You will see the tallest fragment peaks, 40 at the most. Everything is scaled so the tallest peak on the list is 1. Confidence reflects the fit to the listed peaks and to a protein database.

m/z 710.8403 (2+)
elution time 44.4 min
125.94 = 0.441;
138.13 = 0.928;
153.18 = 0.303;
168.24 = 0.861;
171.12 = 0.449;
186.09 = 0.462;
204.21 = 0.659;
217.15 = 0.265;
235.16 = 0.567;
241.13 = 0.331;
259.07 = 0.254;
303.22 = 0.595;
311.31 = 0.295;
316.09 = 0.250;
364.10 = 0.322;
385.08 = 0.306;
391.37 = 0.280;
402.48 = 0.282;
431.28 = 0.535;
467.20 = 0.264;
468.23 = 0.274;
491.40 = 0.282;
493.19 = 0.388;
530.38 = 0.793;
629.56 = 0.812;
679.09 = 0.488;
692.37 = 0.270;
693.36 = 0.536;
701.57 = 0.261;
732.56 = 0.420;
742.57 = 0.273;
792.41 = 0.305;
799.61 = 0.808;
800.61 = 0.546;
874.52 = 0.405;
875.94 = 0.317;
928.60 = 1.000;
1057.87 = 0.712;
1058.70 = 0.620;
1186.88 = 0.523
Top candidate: M(ox)SEEEGIVVQAGR (high)
Molecular formula: C57H97N17O23S; Calculated mass: 1419.6664 Da; Intensity explained: 37%; Bond coverage: 9 of 12; Source protein: Xanthine phosphoribosyltransferase (xpt, Q9RTY2); Location: 181-193
Fragment matches:
| m/z | ion |
|---|---|
| 217.15 | b2-H2O |
| 235.16 | b2 |
| 303.22 | y3 |
| 364.10 | b3 |
| 431.28 | y4 |
| 493.19 | b4 |
| 530.38 | y5 |
| 629.56 | y6 |
| 701.57 | precursor-H2O²⁺ |
| 742.57 | y7 |
| 792.41 | b7 |
| 799.61 | y8 |
| 928.60 | y9 |

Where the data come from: The specimen is from Deinococcus radiodurans R1 = ATCC 13939 = DSM 20539. Sample conditions: strain: R1 (ATCC 13939); material: whole-cell lysate; genotype: wild type; treatment: 8-oxoG-modified RNA bait; medium: TGY; time: harvested at OD600 0.8; extract: RNA affinity pull-down eluate. The proteins underwent trypsin digestion. Fragmented by HCD. Fragment tolerance: 0.5 m/z.